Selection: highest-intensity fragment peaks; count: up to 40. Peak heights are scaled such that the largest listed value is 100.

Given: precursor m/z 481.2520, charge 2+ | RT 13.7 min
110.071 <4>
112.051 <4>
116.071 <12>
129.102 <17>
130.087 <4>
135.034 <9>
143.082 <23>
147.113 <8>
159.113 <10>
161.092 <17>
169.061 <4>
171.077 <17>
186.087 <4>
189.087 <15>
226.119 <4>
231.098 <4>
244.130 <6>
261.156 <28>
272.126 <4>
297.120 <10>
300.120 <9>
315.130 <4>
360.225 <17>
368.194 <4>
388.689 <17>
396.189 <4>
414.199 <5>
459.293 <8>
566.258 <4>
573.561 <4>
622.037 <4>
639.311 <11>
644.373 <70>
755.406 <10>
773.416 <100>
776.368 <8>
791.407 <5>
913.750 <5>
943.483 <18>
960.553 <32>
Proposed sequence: STEGQVVNK - confident
Formula: C39H68N12O16; Theoretical neutral mass: 960.4876 Da; Error: +1.9 ppm; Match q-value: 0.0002; Protein match: Smoothelin (SMTN, P53814); Protein's organism: Homo sapiens; Residues whose order the peaks leave open: S1-T2, G4-Q5
Assigned peaks:
y7 773.416
y6 644.373
y2 261.156
b2-H2O 171.077
y3 360.225
a2 161.092
y1-H2O 129.102
b2 189.087
y7-H2O 755.406
EGQ-H2O internal 297.120
b3-H2O 300.120
y4 459.293
y1 147.113
y2-NH3 244.130
EGQV internal 414.199
y1-NH3 130.087
TE internal 231.098
EGQ internal 315.130
GQ internal 186.087

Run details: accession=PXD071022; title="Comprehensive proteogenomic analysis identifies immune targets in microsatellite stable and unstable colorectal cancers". Species: Homo sapiens. Recorded for this sample: material: primary tumor tissue (colon); clinical group: gastrointestinal stromal tumor; extract: HLA class I peptides (W6/32 immunoprecipitation). Digestion: none; peptides measured without protease treatment. MS instrument: Orbitrap Ascend.